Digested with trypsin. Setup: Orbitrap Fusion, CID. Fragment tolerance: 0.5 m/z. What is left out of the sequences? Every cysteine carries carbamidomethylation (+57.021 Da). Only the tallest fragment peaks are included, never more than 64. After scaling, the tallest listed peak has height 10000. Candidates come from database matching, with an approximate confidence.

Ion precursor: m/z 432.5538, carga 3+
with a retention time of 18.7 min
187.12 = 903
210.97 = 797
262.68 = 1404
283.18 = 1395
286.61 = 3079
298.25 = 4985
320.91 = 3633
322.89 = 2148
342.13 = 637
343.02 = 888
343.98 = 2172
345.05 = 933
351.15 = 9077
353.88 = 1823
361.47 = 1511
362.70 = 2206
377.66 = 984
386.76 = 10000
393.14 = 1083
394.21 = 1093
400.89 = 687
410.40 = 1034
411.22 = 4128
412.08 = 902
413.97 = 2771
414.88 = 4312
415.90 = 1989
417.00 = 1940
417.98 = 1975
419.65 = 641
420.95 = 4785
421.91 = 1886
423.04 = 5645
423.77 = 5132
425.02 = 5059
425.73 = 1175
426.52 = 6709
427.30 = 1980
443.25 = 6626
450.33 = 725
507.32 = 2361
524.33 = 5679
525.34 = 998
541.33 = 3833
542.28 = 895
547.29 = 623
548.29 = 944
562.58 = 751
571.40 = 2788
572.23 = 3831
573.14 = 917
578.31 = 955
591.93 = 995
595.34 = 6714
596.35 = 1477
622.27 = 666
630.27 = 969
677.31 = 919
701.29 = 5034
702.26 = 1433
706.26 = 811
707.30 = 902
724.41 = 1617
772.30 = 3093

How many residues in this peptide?
The peptide has 11 residues.

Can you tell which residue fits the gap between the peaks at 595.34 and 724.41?
Peak-to-peak difference 129.07; matches glutamate (E), residue mass 129.04.

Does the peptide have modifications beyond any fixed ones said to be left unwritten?
Yes, specifically a heavy SILAC label on K11.

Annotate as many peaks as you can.
262.68 [y4²⁺]; 283.18 [y2]; 286.61 [b5²⁺]; 298.25 [y5²⁺]; 342.13 [b6-H2O²⁺]; 351.15 [b6²⁺]; 362.70 [y6²⁺]; 377.66 [b7-H2O²⁺]; 386.76 [b7²⁺]; 394.21 [y3-NH3]; 411.22 [y3]; 412.08 [y3 13C]; 426.52 [parent-H2O³⁺]; 443.25 [b8²⁺]; 507.32 [b9²⁺ or y4-NH3]; 524.33 [y4]; 525.34 [y4 13C]; 572.23 [b5]; 573.14 [b5 13C]; 578.31 [y5-NH3]; 595.34 [y5]; 596.35 [y5 13C]; 701.29 [b6]; 702.26 [b6 13C]; 724.41 [y6]; 772.30 [b7]

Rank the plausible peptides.
* HSEAFEALQQK(+8.01) (high, 99%)

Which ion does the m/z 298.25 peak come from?
Ion y5²⁺ is the peak at m/z 298.25: the last 5 residues (ALQQK), charge 2+.

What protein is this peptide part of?
Cytoskeleton-associated protein 4 (CKAP4, Q07065), residues 395 to 405.

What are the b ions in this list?
b5, b6, b7 and b8.